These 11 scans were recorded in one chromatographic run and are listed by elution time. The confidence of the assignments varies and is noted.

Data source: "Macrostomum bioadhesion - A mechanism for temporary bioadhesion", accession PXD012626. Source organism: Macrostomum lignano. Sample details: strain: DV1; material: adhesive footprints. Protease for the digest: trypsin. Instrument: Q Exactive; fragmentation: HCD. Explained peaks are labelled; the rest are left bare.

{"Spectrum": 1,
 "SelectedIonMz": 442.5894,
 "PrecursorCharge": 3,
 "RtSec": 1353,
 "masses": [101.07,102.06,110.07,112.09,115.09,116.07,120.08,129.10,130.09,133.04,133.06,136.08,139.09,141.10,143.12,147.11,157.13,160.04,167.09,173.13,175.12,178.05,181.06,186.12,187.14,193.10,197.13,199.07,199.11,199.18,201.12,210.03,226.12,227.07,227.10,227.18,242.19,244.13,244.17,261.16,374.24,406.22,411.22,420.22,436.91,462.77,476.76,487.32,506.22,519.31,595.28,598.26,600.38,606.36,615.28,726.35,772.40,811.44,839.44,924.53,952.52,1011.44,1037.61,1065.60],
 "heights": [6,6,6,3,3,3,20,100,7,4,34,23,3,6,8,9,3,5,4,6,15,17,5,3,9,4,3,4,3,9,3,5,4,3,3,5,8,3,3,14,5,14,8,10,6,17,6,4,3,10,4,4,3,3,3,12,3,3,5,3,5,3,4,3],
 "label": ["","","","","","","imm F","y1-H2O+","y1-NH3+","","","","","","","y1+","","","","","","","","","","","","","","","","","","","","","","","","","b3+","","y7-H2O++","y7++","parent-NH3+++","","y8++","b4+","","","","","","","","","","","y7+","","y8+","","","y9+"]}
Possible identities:
  FLLLM(ox)TIVTMK (35%)
  FLLLMTIVTM(ox)K (10%)
  other (55%)
Same sequence; the site is what is uncertain.

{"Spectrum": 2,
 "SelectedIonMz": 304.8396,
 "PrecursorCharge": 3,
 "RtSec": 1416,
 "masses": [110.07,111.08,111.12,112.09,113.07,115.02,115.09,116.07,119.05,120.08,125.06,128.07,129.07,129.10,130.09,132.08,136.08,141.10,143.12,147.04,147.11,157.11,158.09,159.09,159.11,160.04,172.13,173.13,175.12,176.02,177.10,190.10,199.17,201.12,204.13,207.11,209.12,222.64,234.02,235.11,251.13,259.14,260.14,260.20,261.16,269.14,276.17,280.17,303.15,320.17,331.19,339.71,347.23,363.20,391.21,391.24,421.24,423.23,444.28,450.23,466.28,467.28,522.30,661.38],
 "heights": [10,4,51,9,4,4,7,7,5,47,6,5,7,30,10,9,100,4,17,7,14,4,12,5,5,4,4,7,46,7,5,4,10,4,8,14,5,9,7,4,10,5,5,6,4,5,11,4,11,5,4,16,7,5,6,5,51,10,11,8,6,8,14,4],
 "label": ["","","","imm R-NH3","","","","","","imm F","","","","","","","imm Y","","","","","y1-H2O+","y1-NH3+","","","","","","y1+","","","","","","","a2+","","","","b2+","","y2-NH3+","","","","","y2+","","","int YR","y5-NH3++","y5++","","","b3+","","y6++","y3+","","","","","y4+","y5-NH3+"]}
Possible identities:
  AYRVFTR (95%)
Modified residues: none

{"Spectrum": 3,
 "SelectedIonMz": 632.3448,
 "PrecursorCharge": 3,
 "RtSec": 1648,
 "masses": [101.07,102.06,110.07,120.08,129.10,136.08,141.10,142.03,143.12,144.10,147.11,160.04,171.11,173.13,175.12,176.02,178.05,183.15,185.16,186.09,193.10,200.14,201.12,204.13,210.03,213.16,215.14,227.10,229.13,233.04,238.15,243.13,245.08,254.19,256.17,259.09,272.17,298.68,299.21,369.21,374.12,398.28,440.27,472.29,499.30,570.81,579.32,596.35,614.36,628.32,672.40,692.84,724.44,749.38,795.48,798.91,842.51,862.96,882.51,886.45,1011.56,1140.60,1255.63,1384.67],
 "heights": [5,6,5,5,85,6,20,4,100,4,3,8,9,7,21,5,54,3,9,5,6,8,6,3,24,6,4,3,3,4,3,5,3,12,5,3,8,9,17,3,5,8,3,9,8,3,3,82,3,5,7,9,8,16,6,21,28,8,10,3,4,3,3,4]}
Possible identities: unassigned

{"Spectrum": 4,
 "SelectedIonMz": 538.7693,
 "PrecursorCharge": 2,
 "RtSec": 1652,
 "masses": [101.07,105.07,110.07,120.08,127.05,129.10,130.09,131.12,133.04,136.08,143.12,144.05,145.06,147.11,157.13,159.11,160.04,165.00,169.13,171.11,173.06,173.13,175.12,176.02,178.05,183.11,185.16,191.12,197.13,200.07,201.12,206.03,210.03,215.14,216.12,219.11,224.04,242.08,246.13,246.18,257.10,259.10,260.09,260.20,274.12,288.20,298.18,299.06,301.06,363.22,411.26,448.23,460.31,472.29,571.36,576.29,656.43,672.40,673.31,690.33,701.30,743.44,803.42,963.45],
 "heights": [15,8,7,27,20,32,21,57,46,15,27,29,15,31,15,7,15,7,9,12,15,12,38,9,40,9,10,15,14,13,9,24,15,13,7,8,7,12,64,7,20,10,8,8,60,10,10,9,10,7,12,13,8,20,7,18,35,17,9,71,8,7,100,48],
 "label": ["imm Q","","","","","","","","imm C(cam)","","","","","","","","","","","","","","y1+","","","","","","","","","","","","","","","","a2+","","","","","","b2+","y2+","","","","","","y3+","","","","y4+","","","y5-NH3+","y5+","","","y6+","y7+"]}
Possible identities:
  IC(cam)INQC(cam)IR (99%)
Modified residues: carbamidomethylation on C2 and carbamidomethylation on C6

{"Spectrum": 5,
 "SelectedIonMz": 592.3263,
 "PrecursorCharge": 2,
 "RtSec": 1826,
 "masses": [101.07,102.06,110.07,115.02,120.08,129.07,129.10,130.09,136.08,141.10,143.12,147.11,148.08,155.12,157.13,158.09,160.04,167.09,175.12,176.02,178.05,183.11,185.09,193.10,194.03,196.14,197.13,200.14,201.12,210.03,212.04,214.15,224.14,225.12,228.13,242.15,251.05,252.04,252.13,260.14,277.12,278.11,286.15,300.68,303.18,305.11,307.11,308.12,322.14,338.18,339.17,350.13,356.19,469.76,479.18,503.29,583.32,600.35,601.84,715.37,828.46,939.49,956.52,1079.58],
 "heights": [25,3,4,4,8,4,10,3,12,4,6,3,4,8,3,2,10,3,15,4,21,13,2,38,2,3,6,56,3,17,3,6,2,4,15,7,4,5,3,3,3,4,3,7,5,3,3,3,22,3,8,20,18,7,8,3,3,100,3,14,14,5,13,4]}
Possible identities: not identified

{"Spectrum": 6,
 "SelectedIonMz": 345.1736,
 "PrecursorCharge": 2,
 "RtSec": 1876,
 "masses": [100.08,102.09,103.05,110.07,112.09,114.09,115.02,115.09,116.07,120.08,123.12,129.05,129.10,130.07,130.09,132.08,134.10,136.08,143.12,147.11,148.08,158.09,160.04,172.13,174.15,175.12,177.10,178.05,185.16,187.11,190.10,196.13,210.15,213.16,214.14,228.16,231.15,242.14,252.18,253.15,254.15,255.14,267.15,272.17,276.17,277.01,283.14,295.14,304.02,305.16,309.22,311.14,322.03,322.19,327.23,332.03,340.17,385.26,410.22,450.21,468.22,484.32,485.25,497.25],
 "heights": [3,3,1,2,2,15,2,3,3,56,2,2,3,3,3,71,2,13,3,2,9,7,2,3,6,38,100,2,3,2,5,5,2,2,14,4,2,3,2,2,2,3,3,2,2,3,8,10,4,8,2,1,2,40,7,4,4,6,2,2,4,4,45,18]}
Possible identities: no peptide assigned

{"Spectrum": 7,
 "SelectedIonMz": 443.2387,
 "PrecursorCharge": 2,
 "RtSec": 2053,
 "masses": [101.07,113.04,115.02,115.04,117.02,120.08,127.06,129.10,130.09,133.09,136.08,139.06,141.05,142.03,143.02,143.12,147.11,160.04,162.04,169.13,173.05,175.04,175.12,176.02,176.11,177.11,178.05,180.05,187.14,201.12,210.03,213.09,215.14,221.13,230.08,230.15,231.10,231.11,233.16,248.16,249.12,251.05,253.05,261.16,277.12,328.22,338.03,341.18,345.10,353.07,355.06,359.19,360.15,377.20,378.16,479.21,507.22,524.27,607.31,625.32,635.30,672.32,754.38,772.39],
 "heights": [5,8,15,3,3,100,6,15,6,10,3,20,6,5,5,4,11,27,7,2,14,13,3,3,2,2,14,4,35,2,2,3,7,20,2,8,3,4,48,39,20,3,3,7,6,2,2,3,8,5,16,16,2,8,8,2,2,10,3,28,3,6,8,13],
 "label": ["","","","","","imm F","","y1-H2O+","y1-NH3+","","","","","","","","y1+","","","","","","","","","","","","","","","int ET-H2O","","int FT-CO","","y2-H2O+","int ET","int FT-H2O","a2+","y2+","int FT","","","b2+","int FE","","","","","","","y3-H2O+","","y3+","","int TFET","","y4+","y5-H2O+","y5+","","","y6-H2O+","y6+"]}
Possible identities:
  LFTFETK (98%)
Modified residues: none

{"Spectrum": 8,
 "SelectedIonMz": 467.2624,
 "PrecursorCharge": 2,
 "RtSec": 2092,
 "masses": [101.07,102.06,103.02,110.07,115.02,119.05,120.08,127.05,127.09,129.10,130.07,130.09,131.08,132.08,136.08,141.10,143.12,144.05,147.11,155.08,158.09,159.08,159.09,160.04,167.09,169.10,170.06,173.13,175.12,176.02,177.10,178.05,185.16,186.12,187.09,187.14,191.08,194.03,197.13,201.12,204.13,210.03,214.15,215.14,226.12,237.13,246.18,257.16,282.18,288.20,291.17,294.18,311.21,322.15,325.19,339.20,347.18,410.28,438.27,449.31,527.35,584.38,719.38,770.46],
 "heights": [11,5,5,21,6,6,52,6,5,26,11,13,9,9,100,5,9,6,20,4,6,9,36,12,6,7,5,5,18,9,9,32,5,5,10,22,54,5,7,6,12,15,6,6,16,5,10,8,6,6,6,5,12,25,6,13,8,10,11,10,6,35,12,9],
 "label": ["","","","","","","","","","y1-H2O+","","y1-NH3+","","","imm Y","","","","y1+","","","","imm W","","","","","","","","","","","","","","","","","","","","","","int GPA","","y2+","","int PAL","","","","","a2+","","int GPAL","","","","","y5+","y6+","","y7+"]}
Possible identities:
  YWGPALVK (90%)
Modified residues: none

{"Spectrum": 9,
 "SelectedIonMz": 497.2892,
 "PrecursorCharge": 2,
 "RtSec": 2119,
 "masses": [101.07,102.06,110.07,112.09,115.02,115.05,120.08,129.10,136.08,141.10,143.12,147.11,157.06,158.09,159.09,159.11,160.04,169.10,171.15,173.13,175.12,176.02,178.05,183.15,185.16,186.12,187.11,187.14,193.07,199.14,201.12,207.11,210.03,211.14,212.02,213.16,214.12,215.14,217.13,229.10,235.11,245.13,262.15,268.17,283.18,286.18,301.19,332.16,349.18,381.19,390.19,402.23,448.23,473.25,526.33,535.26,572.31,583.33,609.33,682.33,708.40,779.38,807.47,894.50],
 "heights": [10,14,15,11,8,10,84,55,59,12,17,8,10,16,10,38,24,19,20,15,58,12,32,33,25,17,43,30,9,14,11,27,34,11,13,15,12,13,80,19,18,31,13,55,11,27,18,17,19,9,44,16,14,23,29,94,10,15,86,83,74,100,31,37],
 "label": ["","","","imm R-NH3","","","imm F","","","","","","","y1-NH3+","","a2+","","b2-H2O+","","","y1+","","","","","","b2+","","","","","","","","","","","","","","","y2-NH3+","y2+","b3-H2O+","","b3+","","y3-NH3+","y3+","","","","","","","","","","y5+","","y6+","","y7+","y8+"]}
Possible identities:
  VSVVLFSSR (98%)
Modified residues: none

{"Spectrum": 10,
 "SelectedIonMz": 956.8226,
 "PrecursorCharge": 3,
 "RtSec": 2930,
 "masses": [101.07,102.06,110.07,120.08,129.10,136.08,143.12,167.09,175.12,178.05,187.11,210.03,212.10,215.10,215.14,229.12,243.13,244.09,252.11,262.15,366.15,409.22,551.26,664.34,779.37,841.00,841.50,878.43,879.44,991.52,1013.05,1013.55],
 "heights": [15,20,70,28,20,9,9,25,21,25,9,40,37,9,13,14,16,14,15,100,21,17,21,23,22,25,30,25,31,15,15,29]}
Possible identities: no confident match

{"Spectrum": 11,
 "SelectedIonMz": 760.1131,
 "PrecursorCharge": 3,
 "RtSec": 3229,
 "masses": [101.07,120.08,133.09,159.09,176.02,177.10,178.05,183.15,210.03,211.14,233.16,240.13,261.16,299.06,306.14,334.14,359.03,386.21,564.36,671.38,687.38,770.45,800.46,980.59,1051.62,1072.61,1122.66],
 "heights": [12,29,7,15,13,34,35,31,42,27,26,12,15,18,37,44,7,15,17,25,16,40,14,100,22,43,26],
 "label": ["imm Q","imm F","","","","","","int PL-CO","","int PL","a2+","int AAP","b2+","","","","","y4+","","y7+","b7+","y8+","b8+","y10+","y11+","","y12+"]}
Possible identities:
  FIQAGAVLGSLVAAPLVTAIGGPR (90%)
Modified residues: none